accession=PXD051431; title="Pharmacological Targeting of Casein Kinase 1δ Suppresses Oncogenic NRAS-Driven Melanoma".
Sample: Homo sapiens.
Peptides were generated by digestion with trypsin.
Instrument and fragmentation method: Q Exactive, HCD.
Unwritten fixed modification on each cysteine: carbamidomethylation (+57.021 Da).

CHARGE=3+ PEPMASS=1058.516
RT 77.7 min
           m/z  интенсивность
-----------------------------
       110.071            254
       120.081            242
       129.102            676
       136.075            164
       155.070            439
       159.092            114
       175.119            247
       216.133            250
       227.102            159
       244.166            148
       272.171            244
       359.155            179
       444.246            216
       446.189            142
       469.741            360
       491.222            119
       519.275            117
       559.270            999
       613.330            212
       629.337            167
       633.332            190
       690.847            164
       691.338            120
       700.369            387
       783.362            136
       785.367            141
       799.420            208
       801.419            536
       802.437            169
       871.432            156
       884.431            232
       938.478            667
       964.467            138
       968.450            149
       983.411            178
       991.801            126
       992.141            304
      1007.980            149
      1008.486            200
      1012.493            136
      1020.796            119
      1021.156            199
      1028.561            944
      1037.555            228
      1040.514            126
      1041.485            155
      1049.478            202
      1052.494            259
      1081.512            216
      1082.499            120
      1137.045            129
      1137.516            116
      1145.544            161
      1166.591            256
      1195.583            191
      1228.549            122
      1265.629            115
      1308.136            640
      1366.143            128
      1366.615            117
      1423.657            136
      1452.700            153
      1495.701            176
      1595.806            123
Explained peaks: [(175.119, "y1"), (272.171, "y2"), (629.337, "y5"), (700.369, "y6"), (801.419, "y7"), (938.478, "y8"), (469.741, "y8^2+"), (1037.555, "y9"), (519.275, "y9^2+"), (1166.591, "y10"), (633.332, "y11^2+"), (690.847, "y12^2+"), (1495.701, "y13"), (871.432, "y15^2+"), (964.467, "y16^2+"), (1007.980, "y17^2+"), (1081.512, "y18^2+"), (1145.544, "y19^2+"), (1308.136, "y22^2+"), (991.801, "y25^3+"), (444.246, "b4"), (559.270, "b5"), (785.367, "b7"), (884.431, "b8"), (1012.493, "b9"), (1137.045, "y19-17^2+"), (1052.494, "precursor-18^3+"), (216.133, "int SK"), (227.102, "int PE"), (359.155, "int KDD"), (446.189, "int SKDD"), (110.071, "immonium H"), (120.081, "immonium F"), (159.092, "immonium W"), (992.141, "y25^3+ isotope"), (1008.486, "y17^2+ isotope")]
Match: ISKDDPEVQFSWFVDDVEVHTAQTQPR (confidence 99%)
Elemental formula: C141H209N37O47 | Monoisotopic mass: 3172.5102 Da | Cleavages seen: 20 of 26 | Precursor neutral mass: 3172.526 Da